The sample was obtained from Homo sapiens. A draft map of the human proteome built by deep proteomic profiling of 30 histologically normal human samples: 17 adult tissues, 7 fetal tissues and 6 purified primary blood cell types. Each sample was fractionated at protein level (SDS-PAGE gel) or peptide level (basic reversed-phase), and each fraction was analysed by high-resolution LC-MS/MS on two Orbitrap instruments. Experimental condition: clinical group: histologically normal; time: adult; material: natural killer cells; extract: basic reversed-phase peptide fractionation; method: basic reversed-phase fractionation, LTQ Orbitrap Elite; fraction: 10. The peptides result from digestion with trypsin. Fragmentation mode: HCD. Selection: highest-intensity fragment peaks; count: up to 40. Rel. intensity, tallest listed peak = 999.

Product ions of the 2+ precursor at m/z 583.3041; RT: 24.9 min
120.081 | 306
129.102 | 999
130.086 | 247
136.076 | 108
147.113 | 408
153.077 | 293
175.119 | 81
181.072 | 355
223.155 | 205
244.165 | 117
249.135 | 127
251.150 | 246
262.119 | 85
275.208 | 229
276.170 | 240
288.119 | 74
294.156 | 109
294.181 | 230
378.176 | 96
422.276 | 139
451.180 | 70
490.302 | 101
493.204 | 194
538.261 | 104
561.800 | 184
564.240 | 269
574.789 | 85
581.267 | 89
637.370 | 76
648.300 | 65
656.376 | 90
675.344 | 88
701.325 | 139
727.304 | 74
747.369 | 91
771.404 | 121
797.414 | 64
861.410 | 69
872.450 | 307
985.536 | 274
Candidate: [Carbamyl]-HLTDAYFKK
Confidence: confident
Mass error: +0.8 ppm
Explained intensity: 63%
Bonds covered: 8 of 8
Protein: Large ribosomal subunit protein eL6 (RPL6, Q02878)
Taxon: Homo sapiens
Precursor neutral mass: 1164.594 Da
Order taken from the database: none
Marked peaks: 129.102 -> y1-H2O; 147.113 -> y1; 181.072 -> b1; 872.450 -> y7; 120.081 -> F immonium; 153.077 -> a1; 985.536 -> y8; 130.086 -> y1-NH3; 276.170 -> int(FK); 275.208 -> y2; 422.276 -> y3; 771.404 -> y6; 294.156 -> b2; 136.076 -> Y immonium; 656.376 -> y5; 581.267 -> b5; 574.789 -> precursor-NH3++; 288.119 -> int(TDA); 451.180 -> int(TDAY)